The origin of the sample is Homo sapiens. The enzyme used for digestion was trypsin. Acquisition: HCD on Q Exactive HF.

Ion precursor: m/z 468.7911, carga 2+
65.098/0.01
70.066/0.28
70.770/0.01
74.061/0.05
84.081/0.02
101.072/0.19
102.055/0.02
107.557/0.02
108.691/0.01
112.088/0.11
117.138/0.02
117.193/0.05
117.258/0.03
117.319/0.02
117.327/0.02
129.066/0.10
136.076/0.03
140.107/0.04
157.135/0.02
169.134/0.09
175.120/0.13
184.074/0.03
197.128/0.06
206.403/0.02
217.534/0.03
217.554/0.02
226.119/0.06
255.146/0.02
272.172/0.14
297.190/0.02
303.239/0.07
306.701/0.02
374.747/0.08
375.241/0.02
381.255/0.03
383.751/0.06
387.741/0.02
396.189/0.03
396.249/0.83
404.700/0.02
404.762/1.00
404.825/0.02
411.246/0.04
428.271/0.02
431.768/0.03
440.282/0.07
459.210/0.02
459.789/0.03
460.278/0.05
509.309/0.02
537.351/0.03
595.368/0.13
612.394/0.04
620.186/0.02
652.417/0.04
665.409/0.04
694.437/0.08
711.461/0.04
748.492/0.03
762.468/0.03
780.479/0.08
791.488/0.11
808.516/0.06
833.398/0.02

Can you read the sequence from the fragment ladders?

The precursor appears at m/z 468.7911 with charge 2+; its neutral mass is 935.568 Da.

y series from the C-terminal end, starting value H2O + H+ (19.018):
y1 175.120: +156.102 = R
y2 272.172: +97.052 = P
y3 428.271: +156.099 = R
y? 612.394: +184.123 = a mass that would fit A + L/I
y? 711.461: +99.067 = V
y? 808.516: +97.055 = P
Going from the last y ion to the whole peptide (MH+): 128.06 = a mass that would fit Q, or A + G

b-ion series, N-terminus onward, starting at 1.007 (a proton):
b? 129.066: +128.059 = a mass that would fit Q, or A + G
b? 226.119: +97.053 = P
b? 509.309: +283.190 = a gap, left open
b? 665.409: +156.100 = R
b? 762.468: +97.059 = P
The whole peptide (MH+ - H2O) lies 156.10 above the last b ion, matching R

From these steps alone: [128.059 Da]PV[184.123 Da]RPR.

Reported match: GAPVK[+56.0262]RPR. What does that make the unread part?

Gap 128.059 -> GA (128.059)
Gap 184.123 -> K[+56.0262] (184.121)
The whole peptide comes to 935.566 Da, against 935.568 measured.

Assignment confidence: 90%
Peaks accounted for:
70.066	immonium P
101.072	a2
112.088	immonium R-NH3
129.066	b2
169.134	int(PV-CO)
175.120	y1
197.128	int(PV)
226.119	b3
255.146	y2-NH3
272.172	y2
306.701	y4^2
396.249	y6-NH3^2
404.762	y6^2
411.246	y3-NH3
428.271	y3
431.768	y7-NH3^2
440.282	y7^2
459.789	p-H2O^2
460.278	p-NH3^2
509.309	b5
537.351	int(PVK[+56.0262]R)
595.368	y4-NH3
612.394	y4
665.409	b6
694.437	y5-NH3
711.461	y5
762.468	b7
791.488	y6-NH3
808.516	y6